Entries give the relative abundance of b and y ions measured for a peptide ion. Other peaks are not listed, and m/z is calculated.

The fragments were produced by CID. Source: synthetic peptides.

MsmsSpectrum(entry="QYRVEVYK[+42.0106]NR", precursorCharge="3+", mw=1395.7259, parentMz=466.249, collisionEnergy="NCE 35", peaks={175.119: (40, "y1"), 224.619: (30, "b3^2+"), 230.137: (90, "y3^2+"), 274.153: (10, "b4^2+"), 289.162: (420, "y2"), 292.129: (10, "b2"), 311.669: (840, "y4^2+"), 338.674: (110, "b5^2+"), 361.203: (230, "y5^2+"), 388.208: (180, "b6^2+"), 425.725: (30, "y6^2+"), 448.230: (130, "b3"), 459.267: (630, "y3"), 475.259: (20, "y7^2+"), 547.299: (100, "b4"), 553.309: (90, "y8^2+"), 554.793: (60, "b8^2+"), 611.814: (20, "b9^2+"), 622.331: (1000, "y4"), 634.841: (100, "y9^2+"), 676.341: (80, "b5"), 721.399: (200, "y5"), 775.410: (100, "b6"), 938.473: (100, "b7")})

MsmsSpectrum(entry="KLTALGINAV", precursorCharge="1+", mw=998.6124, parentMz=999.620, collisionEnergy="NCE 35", peaks={343.234: (40, "b3"), 414.271: (30, "b4"), 473.272: (20, "y5"), 527.355: (270, "b5"), 584.377: (150, "b6"), 586.356: (90, "y6"), 657.393: (50, "y7"), 697.461: (930, "b7"), 758.441: (70, "y8"), 811.504: (360, "b8"), 871.525: (40, "y9"), 882.541: (1000, "b9")})

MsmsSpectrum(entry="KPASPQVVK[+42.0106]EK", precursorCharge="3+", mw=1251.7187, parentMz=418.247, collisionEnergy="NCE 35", peaks={147.113: (10, "y1"), 223.634: (10, "y3^2+"), 226.155: (100, "b2"), 241.142: (20, "b5^2+"), 273.168: (400, "y4^2+"), 276.155: (70, "y2"), 297.192: (30, "b3"), 305.171: (750, "b6^2+"), 322.703: (240, "y5^2+"), 354.706: (740, "b7^2+"), 384.224: (170, "b4"), 386.732: (20, "y6^2+"), 404.240: (320, "b8^2+"), 435.258: (60, "y7^2+"), 446.261: (480, "y3"), 478.774: (30, "y8^2+"), 481.277: (40, "b5"), 489.293: (100, "b9^2+"), 545.329: (1000, "y4"), 553.814: (40, "b10^2+"), 562.819: (50, "y10^2+"), 609.336: (350, "b6"), 644.398: (660, "y5"), 708.404: (200, "b7")})

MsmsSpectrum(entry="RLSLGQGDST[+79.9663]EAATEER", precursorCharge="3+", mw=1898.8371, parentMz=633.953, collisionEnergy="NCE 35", peaks={179.116: (20, "b3^2+"), 235.658: (10, "b4^2+"), 270.192: (40, "b2"), 303.148: (30, "y5^2+"), 304.162: (120, "y2"), 328.198: (30, "b6^2+"), 338.667: (20, "y6^2+"), 356.709: (30, "b7^2+"), 357.224: (60, "b3"), 403.188: (30, "y7^2+"), 414.222: (60, "b8^2+"), 433.204: (360, "y3"), 457.738: (100, "b9^2+"), 470.309: (170, "b4"), 527.330: (60, "b5"), 534.252: (660, "y4"), 537.211: (80, "y9^2+"), 548.245: (60, "b10^2+"), 594.724: (110, "y10^2+"), 605.289: (1000, "y5"), 612.766: (560, "b11^2+"), 623.235: (50, "y11^2+"), 648.285: (610, "b12^2+"), 655.389: (120, "b6"), 676.326: (450, "y6"), 683.804: (420, "b13^2+"), 687.264: (20, "y12^2+"), 712.410: (50, "b7"), 715.775: (130, "y13^2+"), 734.327: (250, "b14^2+"), 772.317: (70, "y14^2+"), 798.849: (130, "b15^2+"), 805.369: (60, "y7"), 815.833: (60, "y15^2+"), 827.437: (120, "b8"), 863.370: (150, "b16^2+"), 872.375: (10, "y16^2+"), 914.469: (60, "b9"), 1073.415: (10, "y9"), 1095.483: (20, "b10"), 1224.526: (10, "b11")})

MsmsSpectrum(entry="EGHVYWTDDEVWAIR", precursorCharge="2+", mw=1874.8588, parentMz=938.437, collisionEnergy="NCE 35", peaks={288.203: (14, "y2"), 324.130: (178, "b3"), 359.240: (96, "y3"), 423.199: (219, "b4"), 545.319: (219, "y4"), 586.262: (301, "b5"), 644.388: (110, "y5"), 645.809: (41, "y10^2+"), 727.341: (27, "y11^2+"), 772.341: (301, "b6"), 773.430: (329, "y6"), 845.405: (315, "y13^2+"), 873.389: (164, "b7"), 873.915: (164, "y14^2+"), 888.457: (219, "y7"), 988.416: (82, "b8"), 1003.484: (233, "y8"), 1103.443: (82, "b9"), 1104.532: (699, "y9"), 1232.485: (68, "b10"), 1290.611: (877, "y10"), 1331.554: (123, "b11"), 1453.675: (1000, "y11"), 1517.633: (96, "b12"), 1552.743: (164, "y12"), 1588.670: (27, "b13"), 1701.754: (55, "b14")})

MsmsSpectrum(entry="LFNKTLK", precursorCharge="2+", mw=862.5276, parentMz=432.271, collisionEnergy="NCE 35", peaks={147.113: (80, "y1"), 245.173: (40, "y4^2+"), 260.197: (60, "y2"), 261.160: (710, "b2"), 302.195: (30, "y5^2+"), 302.676: (20, "b5^2+"), 359.218: (20, "b6^2+"), 361.245: (100, "y3"), 375.203: (590, "b3"), 489.340: (80, "y4"), 503.298: (40, "b4"), 603.382: (1000, "y5"), 604.345: (550, "b5"), 717.429: (210, "b6"), 750.451: (180, "y6")})

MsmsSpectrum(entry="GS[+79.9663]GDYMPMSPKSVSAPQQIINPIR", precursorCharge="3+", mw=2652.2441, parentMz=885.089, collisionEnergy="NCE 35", peaks={385.256: (150, "y3"), 397.076: (20, "b4"), 491.296: (10, "y8^2+"), 499.299: (250, "y4"), 539.822: (820, "y9^2+"), 560.139: (10, "b5"), 575.341: (190, "y10^2+"), 612.383: (400, "y5"), 616.230: (20, "b11^2+"), 618.857: (50, "y11^2+"), 659.746: (20, "b12^2+"), 668.391: (10, "y12^2+"), 691.179: (100, "b6"), 709.280: (30, "b13^2+"), 725.467: (250, "y6"), 752.796: (20, "b14^2+"), 775.954: (40, "y14^2+"), 788.232: (30, "b7"), 824.481: (380, "y15^2+"), 836.841: (230, "b16^2+"), 853.525: (460, "y7"), 867.997: (280, "y16^2+"), 900.870: (10, "b17^2+"), 919.273: (10, "b8"), 933.517: (30, "y17^2+"), 964.900: (70, "b18^2+"), 981.584: (1000, "y8"), 1006.305: (40, "b9"), 1021.442: (60, "b19^2+"), 1047.564: (270, "y19^2+"), 1077.984: (20, "b20^2+"), 1078.637: (400, "y9"), 1103.357: (30, "b10"), 1129.095: (130, "y20^2+"), 1135.005: (40, "b21^2+"), 1149.674: (50, "y10"), 1183.531: (20, "b22^2+"), 1186.609: (20, "y21^2+"), 1215.119: (10, "y22^2+"), 1231.452: (20, "b11"), 1236.706: (90, "y11"), 1240.073: (10, "b23^2+"), 1417.553: (20, "b13"), 1504.585: (10, "b14"), 1575.622: (110, "b15")})

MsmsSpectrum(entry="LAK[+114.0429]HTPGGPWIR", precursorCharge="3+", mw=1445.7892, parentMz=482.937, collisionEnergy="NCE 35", peaks={175.119: (40, "y1"), 185.128: (180, "b2"), 282.666: (30, "b4^2+"), 286.171: (140, "y4^2+"), 288.203: (20, "y2"), 314.682: (30, "y5^2+"), 333.190: (250, "b5^2+"), 343.193: (10, "y6^2+"), 381.716: (30, "b6^2+"), 391.719: (1000, "y7^2+"), 410.227: (90, "b7^2+"), 427.266: (70, "b3"), 438.738: (220, "b8^2+"), 442.243: (260, "y8^2+"), 474.282: (180, "y3"), 487.264: (20, "b9^2+"), 510.772: (70, "y9^2+"), 564.325: (130, "b4"), 571.335: (160, "y4"), 580.304: (60, "b10^2+"), 628.357: (150, "y5"), 631.841: (380, "y10^2+"), 636.846: (50, "b11^2+"), 665.373: (390, "b5"), 667.360: (280, "y11^2+"), 685.378: (150, "y6"), 782.431: (330, "y7"), 819.447: (20, "b7"), 876.469: (30, "b8"), 883.478: (20, "y8")})